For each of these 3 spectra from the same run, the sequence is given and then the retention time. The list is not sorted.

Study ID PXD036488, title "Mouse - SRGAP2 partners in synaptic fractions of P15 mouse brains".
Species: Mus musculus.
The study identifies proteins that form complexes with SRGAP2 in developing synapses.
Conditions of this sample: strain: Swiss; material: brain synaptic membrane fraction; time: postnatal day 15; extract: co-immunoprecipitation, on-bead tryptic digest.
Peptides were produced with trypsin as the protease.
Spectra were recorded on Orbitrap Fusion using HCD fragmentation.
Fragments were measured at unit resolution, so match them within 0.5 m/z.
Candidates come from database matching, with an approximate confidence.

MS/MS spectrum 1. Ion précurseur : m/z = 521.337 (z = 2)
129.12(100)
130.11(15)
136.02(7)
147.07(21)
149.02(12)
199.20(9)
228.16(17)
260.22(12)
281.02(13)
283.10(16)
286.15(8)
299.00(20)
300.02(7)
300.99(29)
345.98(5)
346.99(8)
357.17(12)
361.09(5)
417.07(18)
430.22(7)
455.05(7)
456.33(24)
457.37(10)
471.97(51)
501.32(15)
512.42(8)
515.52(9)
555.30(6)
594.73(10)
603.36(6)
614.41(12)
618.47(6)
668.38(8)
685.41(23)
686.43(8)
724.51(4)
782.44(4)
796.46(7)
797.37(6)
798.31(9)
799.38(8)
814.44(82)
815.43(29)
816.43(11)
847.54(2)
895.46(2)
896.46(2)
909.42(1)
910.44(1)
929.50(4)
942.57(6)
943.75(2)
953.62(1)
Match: VKEALAGLLK 99%
Explained peaks:
129.12(100) y1-H2O
130.11(15) unassigned
136.02(7) unassigned
147.07(21) y1
149.02(12) unassigned
199.20(9) unassigned
228.16(17) b2
260.22(12) y2
281.02(13) unassigned
283.10(16) unassigned
286.15(8) unassigned
299.00(20) unassigned
300.02(7) unassigned
300.99(29) unassigned
345.98(5) unassigned
346.99(8) unassigned
357.17(12) b3
361.09(5) unassigned
417.07(18) unassigned
430.22(7) y4
455.05(7) unassigned
456.33(24) unassigned
457.37(10) unassigned
471.97(51) y9^2+
501.32(15) y5
512.42(8) precursor-H2O^2+
515.52(9) unassigned
555.30(6) unassigned
594.73(10) unassigned
603.36(6) unassigned
614.41(12) y6
618.47(6) unassigned
668.38(8) y7-NH3
685.41(23) y7
686.43(8) y7 isotope
724.51(4) unassigned
782.44(4) b8
796.46(7) y8-H2O
797.37(6) unassigned
798.31(9) unassigned
799.38(8) unassigned
814.44(82) y8
815.43(29) y8 isotope
816.43(11) unassigned
847.54(2) unassigned
895.46(2) b9
896.46(2) unassigned
909.42(1) unassigned
910.44(1) unassigned
929.50(4) unassigned
942.57(6) y9
943.75(2) y9 isotope
953.62(1) unassigned
Recorded at 28.7 min

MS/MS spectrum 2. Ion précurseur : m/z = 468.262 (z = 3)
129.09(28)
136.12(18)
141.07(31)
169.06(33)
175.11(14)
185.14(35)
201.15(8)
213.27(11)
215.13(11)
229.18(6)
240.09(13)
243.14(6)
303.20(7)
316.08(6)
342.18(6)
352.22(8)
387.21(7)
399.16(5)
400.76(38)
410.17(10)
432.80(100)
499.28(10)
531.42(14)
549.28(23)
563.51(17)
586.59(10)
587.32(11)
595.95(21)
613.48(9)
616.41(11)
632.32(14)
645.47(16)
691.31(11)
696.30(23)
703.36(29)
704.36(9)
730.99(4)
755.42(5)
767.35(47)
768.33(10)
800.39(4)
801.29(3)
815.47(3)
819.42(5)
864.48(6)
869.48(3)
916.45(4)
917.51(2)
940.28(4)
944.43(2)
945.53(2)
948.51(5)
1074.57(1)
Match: IVELEKQLM(ox)QR 99%
Explained peaks:
129.09(28) unassigned
136.12(18) unassigned
141.07(31) unassigned
169.06(33) unassigned
175.11(14) y1
185.14(35) a2
201.15(8) unassigned
213.27(11) b2
215.13(11) unassigned
229.18(6) unassigned
240.09(13) unassigned
243.14(6) unassigned
303.20(7) y2
316.08(6) unassigned
342.18(6) b3
352.22(8) unassigned
387.21(7) unassigned
399.16(5) unassigned
400.76(38) unassigned
410.17(10) y6^2+
432.80(100) unassigned
499.28(10) unassigned
531.42(14) y8^2+
549.28(23) unassigned
563.51(17) y4
586.59(10) unassigned
587.32(11) unassigned
595.95(21) y9^2+
613.48(9) unassigned
616.41(11) unassigned
632.32(14) unassigned
645.47(16) y10^2+
691.31(11) y5
696.30(23) unassigned
703.36(29) unassigned
704.36(9) unassigned
730.99(4) unassigned
755.42(5) unassigned
767.35(47) unassigned
768.33(10) unassigned
800.39(4) unassigned
801.29(3) unassigned
815.47(3) unassigned
819.42(5) y6
864.48(6) unassigned
869.48(3) unassigned
916.45(4) unassigned
917.51(2) unassigned
940.28(4) unassigned
944.43(2) unassigned
945.53(2) unassigned
948.51(5) y7
1074.57(1) unassigned
Recorded at 27.2 min

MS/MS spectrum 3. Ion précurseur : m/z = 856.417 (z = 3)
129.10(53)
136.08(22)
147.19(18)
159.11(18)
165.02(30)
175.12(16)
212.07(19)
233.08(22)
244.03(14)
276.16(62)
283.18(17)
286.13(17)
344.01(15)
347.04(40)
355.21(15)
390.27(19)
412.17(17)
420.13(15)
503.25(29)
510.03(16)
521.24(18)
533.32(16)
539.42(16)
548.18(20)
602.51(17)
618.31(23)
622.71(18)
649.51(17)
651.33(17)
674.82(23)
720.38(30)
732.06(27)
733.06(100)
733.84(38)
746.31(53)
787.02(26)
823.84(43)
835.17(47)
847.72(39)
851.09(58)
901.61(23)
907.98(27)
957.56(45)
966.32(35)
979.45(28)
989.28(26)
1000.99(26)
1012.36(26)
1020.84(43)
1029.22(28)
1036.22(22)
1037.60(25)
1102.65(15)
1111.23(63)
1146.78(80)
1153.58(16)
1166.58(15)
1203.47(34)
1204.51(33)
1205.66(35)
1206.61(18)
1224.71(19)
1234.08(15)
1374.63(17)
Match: M(ox)QAYQDIKAKEEQELQDIQSR 99%
Explained peaks:
129.10(53) unassigned
136.08(22) Imm-Y
147.19(18) unassigned
159.11(18) unassigned
165.02(30) unassigned
175.12(16) y1
212.07(19) unassigned
233.08(22) unassigned
244.03(14) y2-H2O
276.16(62) b2
283.18(17) unassigned
286.13(17) unassigned
344.01(15) unassigned
347.04(40) b3
355.21(15) unassigned
390.27(19) y3
412.17(17) unassigned
420.13(15) unassigned
503.25(29) y4
510.03(16) b4
521.24(18) unassigned
533.32(16) b9^2+
539.42(16) unassigned
548.18(20) unassigned
602.51(17) unassigned
618.31(23) y5
622.71(18) unassigned
649.51(17) unassigned
651.33(17) unassigned
674.82(23) unassigned
720.38(30) unassigned
732.06(27) unassigned
733.06(100) unassigned
733.84(38) unassigned
746.31(53) y6
787.02(26) unassigned
823.84(43) unassigned
835.17(47) unassigned
847.72(39) unassigned
851.09(58) unassigned
901.61(23) unassigned
907.98(27) y15^2+
957.56(45) unassigned
966.32(35) unassigned
979.45(28) unassigned
989.28(26) unassigned
1000.99(26) unassigned
1012.36(26) unassigned
1020.84(43) unassigned
1029.22(28) unassigned
1036.22(22) unassigned
1037.60(25) unassigned
1102.65(15) unassigned
1111.23(63) y18^2+
1146.78(80) y19^2+
1153.58(16) b19^2+
1166.58(15) unassigned
1203.47(34) unassigned
1204.51(33) unassigned
1205.66(35) unassigned
1206.61(18) unassigned
1224.71(19) unassigned
1234.08(15) unassigned
1374.63(17) y11
Recorded at 40.9 min